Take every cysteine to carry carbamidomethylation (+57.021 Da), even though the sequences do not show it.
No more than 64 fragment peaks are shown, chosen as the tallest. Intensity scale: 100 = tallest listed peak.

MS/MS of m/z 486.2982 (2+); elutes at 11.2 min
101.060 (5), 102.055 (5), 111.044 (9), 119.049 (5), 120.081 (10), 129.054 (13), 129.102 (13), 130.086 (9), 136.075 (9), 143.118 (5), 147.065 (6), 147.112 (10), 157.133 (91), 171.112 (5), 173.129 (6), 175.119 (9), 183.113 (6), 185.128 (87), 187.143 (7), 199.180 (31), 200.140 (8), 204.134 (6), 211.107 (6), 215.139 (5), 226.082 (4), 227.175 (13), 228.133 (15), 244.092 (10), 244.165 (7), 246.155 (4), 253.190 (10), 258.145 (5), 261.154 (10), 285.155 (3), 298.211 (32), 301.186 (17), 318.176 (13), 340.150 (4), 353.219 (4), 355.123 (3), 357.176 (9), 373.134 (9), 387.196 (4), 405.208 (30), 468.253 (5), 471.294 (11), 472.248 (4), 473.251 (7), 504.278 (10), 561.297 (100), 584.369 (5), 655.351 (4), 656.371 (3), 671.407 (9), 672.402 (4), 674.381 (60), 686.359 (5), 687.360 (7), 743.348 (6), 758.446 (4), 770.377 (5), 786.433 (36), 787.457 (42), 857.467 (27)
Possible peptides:
* ALLIGVSGGGK (confidence 0.99)
Calculated mass: 970.5811 Da
Explained intensity: 62%
Backbone bonds with an ion: 9 of 10
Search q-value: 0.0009
Source protein: Dynein heavy chain, cytoplasmic (dhcA, P34036)
Location: 3012-3022
Species: Dictyostelium discoideum
Precursor neutral mass: 970.582 Da
Cleavage: one end was not made by the enzyme
Marked peaks: 147.112 [y1] | 204.134 [y2] | 261.154 [y3] | 318.176 [y4] | 405.208 [y5] | 504.278 [y6] | 561.297 [y7] | 674.381 [y8] | 787.457 [y9] | 185.128 [b2] | 298.211 [b3] | 129.102 [y1-H2O] | 130.086 [y1-NH3] | 387.196 [y5-H2O] | 656.371 [y8-H2O] | 157.133 [a2] | 143.118 [int. IG-CO] | 171.112 [int. IG] | 199.180 [int. LL-CO] | 227.175 [int. LL]

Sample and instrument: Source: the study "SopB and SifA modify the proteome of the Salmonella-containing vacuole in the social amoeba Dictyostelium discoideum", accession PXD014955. The study's record names Dictyostelium discoideum and Salmonella enterica subsp. enterica serovar Typhimurium str. 14028S. Sample details: fraction: gel slice 1. Digestion enzyme: trypsin. Spectra were acquired by HCD fragmentation; the instrument was Q Exactive.